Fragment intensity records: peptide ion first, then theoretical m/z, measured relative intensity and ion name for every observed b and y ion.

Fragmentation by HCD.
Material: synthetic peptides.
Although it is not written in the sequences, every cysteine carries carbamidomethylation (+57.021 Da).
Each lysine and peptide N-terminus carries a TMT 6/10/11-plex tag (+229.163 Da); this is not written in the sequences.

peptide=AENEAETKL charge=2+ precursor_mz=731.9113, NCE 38
(301.207 76) [b1]
(430.250 87) [b2]
(489.360 52) [y2]
(544.293 47) [b3]
(590.407 84) [y3]
(666.364 67) [b8^2]
(673.335 100) [b4]
(719.450 41) [y4]
(744.373 61) [b5]
(790.487 66) [y5]
(873.415 89) [b6]
(919.530 20) [y6]
(974.463 33) [b7]
(1033.573 35) [y7]
(1162.615 34) [y8]

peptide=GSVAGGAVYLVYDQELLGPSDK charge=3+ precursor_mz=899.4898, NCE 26
(338.197 1) [y4^2]
(366.708 2) [y5^2]
(376.276 15) [y1]
(479.792 2) [y7^2]
(491.303 2) [y2]
(544.329 3) [b4]
(578.335 2) [y3]
(658.372 2) [b6]
(675.387 59) [y4]
(729.409 5) [b7]
(732.409 100) [y5]
(828.478 21) [b8]
(845.493 20) [y6]
(958.577 8) [y7]
(991.541 14) [b9]
(1087.620 4) [y8]
(1104.625 19) [b10]
(1203.693 35) [b11]
(1215.678 2) [y9]
(1330.705 2) [y10]
(1366.757 8) [b12]
(1481.784 7) [b13]
(1609.842 2) [b14]

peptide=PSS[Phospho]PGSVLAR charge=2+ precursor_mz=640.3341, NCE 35
(175.119 77) [y1]
(246.156 8) [y2]
(327.223 2) [b1]
(414.255 10) [b2]
(545.341 5) [y5]
(602.362 3) [y6]
(699.415 100) [y7]
(735.328 4) [b5]
(1034.512 5) [b8]
(1105.549 5) [b9]

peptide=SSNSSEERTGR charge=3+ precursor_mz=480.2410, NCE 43
(175.119 85) [y1]
(232.140 50) [y2]
(245.148 47) [y4^2]
(309.670 58) [y5^2]
(317.202 37) [b1]
(333.188 90) [y3]
(404.234 90) [b2]
(461.223 16) [y8^2]
(518.277 100) [b3]
(561.760 19) [y10^2]
(605.309 47) [b4]
(692.341 21) [b5]
(821.384 15) [b6]

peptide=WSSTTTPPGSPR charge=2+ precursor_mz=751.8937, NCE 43
(175.119 48) [y1]
(272.172 58) [y2]
(356.193 9) [y7^2]
(359.204 11) [y3]
(416.250 59) [b1]
(503.282 43) [b2]
(513.278 21) [y5]
(590.314 36) [b3]
(610.331 100) [y6]
(691.361 42) [b4]
(711.378 14) [y7]
(792.409 41) [b5]
(812.426 10) [y8]
(893.457 22) [b6]
(913.474 7) [y9]
(1000.506 13) [y10]
(1087.538 25) [y11]
(1328.668 4) [b11]